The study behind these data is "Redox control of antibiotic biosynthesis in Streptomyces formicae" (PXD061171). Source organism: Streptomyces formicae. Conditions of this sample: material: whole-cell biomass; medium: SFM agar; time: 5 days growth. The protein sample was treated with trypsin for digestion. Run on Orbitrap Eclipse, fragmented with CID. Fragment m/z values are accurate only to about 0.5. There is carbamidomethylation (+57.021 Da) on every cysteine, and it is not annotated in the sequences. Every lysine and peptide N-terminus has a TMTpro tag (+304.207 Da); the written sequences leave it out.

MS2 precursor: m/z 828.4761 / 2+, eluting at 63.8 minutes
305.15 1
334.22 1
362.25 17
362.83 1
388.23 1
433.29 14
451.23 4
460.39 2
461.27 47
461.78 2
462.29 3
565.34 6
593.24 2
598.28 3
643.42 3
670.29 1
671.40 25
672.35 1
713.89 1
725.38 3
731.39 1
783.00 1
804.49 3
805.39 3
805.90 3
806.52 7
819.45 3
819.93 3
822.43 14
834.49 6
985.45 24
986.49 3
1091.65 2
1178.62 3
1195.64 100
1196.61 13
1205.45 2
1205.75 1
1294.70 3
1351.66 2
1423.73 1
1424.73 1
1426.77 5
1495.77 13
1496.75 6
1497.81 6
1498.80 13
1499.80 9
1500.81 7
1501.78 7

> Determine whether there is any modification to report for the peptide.
No reportable modification.

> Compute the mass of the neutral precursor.
1654.938 Da, i.e. (m/z − 1.00728) × 2.

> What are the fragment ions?
451.23 = y1 +K; 565.34 = y2 +N; 725.38 = y3 +C; 822.43 = y4 +P; 985.45 = y5 +Y; 1195.64 = y7 +PI; 598.28 = y7++; 1294.70 = y8 +V; 362.25 = b1 +G; 461.27 = b2 +V; 671.40 = b4 +PI; 834.49 = b5 +Y; 1091.65 = b7 +PC; 804.49 = y4-H2O; 1178.62 = y7-NH3; 334.22 = a1; 643.42 = a4; 806.52 = a5; 433.29 = a2 or y1-H2O; 819.45 = prec-H2O++; 672.35 = b4 M+1; 986.49 = y5 M+1; 1196.61 = y7 M+1

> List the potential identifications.
GVPIYPCNK [0.99]

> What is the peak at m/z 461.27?
It is b2 at m/z 461.27: the first 2 residues (GV), charge 1+.

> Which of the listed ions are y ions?
y1, y2, y3, y4, y5, y7 and y8.

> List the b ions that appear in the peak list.
b1, b2, b4, b5 and b7.

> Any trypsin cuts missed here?
Zero.